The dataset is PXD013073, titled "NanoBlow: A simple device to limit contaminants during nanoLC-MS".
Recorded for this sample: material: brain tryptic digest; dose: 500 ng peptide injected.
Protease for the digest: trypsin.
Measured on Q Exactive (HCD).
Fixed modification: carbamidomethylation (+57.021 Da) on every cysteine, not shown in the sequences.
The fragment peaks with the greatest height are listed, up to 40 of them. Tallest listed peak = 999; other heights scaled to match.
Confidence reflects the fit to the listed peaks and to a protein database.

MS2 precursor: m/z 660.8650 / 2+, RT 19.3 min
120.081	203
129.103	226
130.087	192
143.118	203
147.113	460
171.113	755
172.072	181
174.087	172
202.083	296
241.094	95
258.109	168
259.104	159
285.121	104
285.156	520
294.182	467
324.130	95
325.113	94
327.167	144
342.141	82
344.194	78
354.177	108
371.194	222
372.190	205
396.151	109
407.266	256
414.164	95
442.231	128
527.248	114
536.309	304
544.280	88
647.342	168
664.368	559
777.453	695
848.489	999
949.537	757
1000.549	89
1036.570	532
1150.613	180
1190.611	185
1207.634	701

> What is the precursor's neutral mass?
1319.715 Da, where the mass equals 2 times (m/z − 1.00728).

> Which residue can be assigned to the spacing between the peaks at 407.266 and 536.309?
Here the gap is 129.043, a match for glutamate (E) with its residue mass of 129.043.

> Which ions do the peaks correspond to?
1207.634 = y10 | 664.368 = y5 | 294.182 = y2 | 147.113 = y1 | 536.309 = y4 | 407.266 = y3 | 129.103 = y1-H2O | 371.194 = int QEL | 120.081 = imm(F) | 130.087 = y1-NH3 | 1190.611 = y10-NH3 | 647.342 = y5-NH3 | 442.231 = int AQEL | 344.194 = int SKQ

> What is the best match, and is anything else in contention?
{"ISKQEAQELFK": 0.99}

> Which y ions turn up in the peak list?
y1, y2, y3, y4, y5 and y10.

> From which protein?
Crooked neck-like protein 1 (Crnkl1, P63154), residues 282 to 292.

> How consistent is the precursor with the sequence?
The error is +5.2 ppm relative to the theoretical m/z of 660.8615.